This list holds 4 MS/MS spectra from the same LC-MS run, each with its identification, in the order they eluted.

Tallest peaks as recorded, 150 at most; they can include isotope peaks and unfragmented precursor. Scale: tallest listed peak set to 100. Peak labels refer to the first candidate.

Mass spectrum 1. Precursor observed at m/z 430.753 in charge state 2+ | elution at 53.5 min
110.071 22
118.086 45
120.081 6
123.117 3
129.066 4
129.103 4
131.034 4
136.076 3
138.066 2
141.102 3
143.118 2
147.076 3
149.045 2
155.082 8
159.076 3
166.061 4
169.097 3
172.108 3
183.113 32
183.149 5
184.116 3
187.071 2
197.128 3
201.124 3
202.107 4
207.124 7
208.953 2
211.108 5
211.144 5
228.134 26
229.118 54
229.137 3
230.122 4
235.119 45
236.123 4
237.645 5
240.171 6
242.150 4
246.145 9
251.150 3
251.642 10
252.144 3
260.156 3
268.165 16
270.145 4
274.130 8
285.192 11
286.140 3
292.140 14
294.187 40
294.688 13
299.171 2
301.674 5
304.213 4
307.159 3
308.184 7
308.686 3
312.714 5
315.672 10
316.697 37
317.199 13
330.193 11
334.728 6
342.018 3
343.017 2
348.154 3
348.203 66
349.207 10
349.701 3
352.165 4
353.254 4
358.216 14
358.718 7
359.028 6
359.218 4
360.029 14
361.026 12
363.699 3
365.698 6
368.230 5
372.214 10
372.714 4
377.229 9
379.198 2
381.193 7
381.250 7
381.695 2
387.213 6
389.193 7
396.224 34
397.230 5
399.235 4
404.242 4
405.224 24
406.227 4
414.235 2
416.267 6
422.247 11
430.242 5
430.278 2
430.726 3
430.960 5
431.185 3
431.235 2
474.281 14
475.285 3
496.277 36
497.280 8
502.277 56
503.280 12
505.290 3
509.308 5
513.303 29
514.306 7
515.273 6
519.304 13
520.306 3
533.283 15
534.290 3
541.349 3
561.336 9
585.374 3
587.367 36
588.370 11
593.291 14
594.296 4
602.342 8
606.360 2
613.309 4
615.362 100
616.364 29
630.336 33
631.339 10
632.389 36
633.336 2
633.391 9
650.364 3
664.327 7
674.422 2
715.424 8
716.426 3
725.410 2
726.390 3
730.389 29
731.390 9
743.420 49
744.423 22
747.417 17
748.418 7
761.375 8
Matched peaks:
110.07	imm H
118.09	y1
155.08	PG internal
183.15	a2
207.12	PH-CO internal
211.14	b2
228.13	y2-H2O
229.12	y2-NH3
229.14	y2-H2O M+1
230.12	y2-NH3 M+1
235.12	PH internal
236.12	PH internal M+1
242.15	LQ internal
246.15	y2
251.64	b5++
252.14	b5++ M+1
268.17	PGL internal
292.14	HPG internal
299.17	GLQ internal
308.18	b6++
308.69	b6++ M+1
330.19	b3-H2O
348.20	b3
349.21	b3 M+1
363.70	b7-NH3++
365.70	y7-NH3++
372.21	b7++
372.71	b7++ M+1
389.19	PHPG internal
396.22	PGLQ internal
397.23	PGLQ internal M+1
405.22	HPGL internal
406.23	HPGL internal M+1
474.28	a5
475.29	a5 M+1
496.28	y5-NH3
497.28	y5-NH3 M+1
502.28	b5
503.28	b5 M+1
513.30	y5
514.31	y5 M+1
587.37	a6
588.37	a6 M+1
615.36	b6
616.36	b6 M+1
630.34	PHPGLQ internal
631.34	PHPGLQ internal M+1
633.34	y6-NH3
650.36	y6
715.42	a7
716.43	a7 M+1
725.41	b7-H2O
726.39	b7-NH3
730.39	y7-NH3
731.39	y7-NH3 M+1
743.42	b7
744.42	b7 M+1
747.42	y7
748.42	y7 M+1
Candidate: LPHPGLQV, 0.99

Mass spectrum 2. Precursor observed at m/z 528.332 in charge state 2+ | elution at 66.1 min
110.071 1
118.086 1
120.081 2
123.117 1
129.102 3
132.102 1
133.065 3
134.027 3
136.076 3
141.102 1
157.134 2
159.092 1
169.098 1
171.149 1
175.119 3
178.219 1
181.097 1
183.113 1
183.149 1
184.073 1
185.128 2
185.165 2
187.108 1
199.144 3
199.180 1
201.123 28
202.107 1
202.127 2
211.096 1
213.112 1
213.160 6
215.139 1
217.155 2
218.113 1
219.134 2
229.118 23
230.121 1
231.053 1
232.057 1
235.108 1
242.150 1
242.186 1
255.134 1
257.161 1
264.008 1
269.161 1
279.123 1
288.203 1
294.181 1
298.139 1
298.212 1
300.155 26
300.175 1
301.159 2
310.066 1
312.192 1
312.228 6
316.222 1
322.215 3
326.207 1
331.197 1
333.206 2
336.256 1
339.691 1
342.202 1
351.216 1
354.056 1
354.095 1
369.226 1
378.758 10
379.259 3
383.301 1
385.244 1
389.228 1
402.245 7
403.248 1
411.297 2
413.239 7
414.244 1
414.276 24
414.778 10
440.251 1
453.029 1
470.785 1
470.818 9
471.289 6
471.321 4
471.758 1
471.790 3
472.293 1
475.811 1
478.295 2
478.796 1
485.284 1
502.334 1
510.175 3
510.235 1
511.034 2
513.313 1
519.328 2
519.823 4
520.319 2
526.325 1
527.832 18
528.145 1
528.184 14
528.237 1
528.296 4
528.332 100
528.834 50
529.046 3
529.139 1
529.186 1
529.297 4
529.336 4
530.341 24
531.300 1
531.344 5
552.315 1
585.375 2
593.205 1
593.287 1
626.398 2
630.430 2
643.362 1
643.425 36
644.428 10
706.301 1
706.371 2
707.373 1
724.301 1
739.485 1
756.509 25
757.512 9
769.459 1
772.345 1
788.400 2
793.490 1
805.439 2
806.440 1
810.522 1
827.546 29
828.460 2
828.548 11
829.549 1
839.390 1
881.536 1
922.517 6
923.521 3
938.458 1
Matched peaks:
157.13	LA-CO internal
175.12	y1
185.13	LA internal
201.12	a2
202.13	a2 M+1
229.12	b2
230.12	b2 M+1
242.19	LK internal
257.16	y4-NH3++
288.20	y2
298.21	LAL internal
300.16	b3
301.16	b3 M+1
322.22	y5++
378.76	y6++
379.26	y6++ M+1
385.24	a4
402.25	y3
403.25	y3 M+1
411.30	LALL internal
413.24	b4
414.24	b4 M+1
414.28	y7++
414.78	y7++ M+1
470.82	y8++
471.32	y8++ M+1
513.31	y4-NH3
519.33	prec-H2O++
519.82	prec-NH3++
526.33	b5
528.33	prec++
528.83	prec++ M+1
530.34	y4
531.34	y4 M+1
626.40	y5-NH3
643.43	y5
644.43	y5 M+1
739.49	y6-NH3
756.51	y6
757.51	y6 M+1
810.52	y7-NH3
827.55	y7
828.55	y7 M+1
829.55	y7 M+2
Candidate: DLALLKNLR, 0.99

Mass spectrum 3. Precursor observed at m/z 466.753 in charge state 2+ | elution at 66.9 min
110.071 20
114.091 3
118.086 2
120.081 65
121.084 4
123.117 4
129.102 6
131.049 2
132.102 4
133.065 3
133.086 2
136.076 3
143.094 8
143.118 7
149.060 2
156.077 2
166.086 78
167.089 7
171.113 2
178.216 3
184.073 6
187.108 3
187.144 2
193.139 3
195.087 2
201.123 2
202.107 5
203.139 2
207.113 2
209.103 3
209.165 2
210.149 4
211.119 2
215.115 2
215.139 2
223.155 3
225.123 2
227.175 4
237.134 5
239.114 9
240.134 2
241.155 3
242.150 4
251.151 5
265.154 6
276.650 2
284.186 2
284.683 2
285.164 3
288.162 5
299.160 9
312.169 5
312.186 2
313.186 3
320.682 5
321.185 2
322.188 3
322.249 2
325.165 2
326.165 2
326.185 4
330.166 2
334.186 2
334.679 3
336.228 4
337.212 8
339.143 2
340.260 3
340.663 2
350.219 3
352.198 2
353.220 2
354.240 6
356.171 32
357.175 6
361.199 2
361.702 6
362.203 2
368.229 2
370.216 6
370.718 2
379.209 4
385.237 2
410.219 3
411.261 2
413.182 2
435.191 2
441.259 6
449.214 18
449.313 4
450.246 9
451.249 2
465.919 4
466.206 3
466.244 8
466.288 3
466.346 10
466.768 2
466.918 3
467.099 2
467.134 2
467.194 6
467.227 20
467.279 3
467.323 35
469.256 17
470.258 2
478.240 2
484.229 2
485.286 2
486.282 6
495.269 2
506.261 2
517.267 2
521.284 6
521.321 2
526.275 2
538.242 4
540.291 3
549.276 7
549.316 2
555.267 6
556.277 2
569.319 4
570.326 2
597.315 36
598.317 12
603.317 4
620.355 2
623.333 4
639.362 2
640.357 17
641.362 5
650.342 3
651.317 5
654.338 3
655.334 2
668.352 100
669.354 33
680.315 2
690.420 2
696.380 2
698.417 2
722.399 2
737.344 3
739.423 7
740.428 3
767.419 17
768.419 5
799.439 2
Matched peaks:
110.07	imm H
120.08	imm F
121.08	imm F M+1
143.12	AV-CO internal
166.09	y1
167.09	y1 M+1
171.11	AV internal
209.10	AH internal
223.16	HI-CO internal
242.15	IQ internal
251.15	HI internal
265.15	y2
299.16	b5++
313.19	IQA internal
322.19	AHI internal
334.68	b6++
356.17	b3
357.18	b3 M+1
379.21	HIQ internal
441.26	a4
450.25	AHIQ internal
451.25	AHIQ internal M+1
469.26	b4
470.26	b4 M+1
569.32	a5
570.33	a5 M+1
597.32	b5
598.32	b5 M+1
640.36	a6
641.36	a6 M+1
650.34	b6-H2O
668.35	b6
669.35	b6 M+1
739.42	a7
740.43	a7 M+1
767.42	b7
768.42	b7 M+1
Candidate: FAHIQAVF, 0.95

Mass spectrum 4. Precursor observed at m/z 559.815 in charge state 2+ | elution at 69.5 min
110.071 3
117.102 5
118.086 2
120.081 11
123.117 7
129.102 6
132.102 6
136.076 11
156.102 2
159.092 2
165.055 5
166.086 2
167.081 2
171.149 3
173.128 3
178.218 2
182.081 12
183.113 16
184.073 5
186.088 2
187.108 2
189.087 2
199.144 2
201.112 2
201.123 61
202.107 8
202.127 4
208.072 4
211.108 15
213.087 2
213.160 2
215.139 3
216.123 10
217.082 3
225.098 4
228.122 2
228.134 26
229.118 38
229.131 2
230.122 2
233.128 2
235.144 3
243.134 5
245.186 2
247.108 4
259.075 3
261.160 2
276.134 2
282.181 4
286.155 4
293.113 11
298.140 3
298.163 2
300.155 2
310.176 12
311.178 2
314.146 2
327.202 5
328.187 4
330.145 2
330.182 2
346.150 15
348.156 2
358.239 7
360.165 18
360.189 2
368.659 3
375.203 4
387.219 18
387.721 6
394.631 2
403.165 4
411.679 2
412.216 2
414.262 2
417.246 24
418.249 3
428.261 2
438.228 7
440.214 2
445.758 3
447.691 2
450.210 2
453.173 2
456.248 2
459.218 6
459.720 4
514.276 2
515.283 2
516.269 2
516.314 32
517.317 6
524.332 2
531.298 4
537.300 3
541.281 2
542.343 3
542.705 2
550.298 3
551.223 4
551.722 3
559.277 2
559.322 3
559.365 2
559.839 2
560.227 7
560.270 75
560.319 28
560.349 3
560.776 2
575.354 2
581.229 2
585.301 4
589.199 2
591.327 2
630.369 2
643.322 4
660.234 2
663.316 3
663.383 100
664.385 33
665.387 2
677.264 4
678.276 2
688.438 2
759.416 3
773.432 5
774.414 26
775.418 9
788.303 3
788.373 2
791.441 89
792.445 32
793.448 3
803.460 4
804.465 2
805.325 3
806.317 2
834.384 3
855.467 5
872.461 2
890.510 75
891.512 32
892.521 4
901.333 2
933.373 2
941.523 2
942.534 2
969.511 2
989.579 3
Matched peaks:
120.08	imm F
132.10	y1
171.15	VV-CO internal
199.14	VV internal
201.12	a2
202.13	a2 M+1
211.11	b2-H2O
228.13	VQ internal
229.12	b2
230.12	b2 M+1
243.13	y2-H2O
276.13	QF internal
310.18	b3-H2O
311.18	b3-H2O M+1
327.20	VVQ internal
328.19	b3
375.20	VQF internal
387.22	y6-H2O++
387.72	y6-H2O++ M+1
417.25	y3
418.25	y3 M+1
445.76	y7++
456.25	b4
516.31	y4
517.32	y4 M+1
585.30	b5-H2O
663.38	y5
664.39	y5 M+1
665.39	y5 M+2
773.43	y6-H2O
774.41	y6-NH3
775.42	y6-NH3 M+1
791.44	y6
792.45	y6 M+1
793.45	y6 M+2
890.51	y7
891.51	y7 M+1
892.52	y7 M+2
969.51	b8-H2O
989.58	y8
Candidate: EVVQFVREL, 0.99

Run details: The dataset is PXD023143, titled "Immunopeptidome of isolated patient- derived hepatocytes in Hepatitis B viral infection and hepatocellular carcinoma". The sample material stems from Homo sapiens. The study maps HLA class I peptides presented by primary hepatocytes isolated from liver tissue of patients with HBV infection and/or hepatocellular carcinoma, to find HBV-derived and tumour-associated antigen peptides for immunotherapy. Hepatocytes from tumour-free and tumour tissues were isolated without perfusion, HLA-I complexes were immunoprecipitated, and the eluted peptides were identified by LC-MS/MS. Recorded for this sample: extract: HLA-I bound peptides (immunoprecipitation). A protease was not used on the sample before the peptides were measured. Instrument used: Orbitrap Fusion Lumos. Fragmentation used: HCD.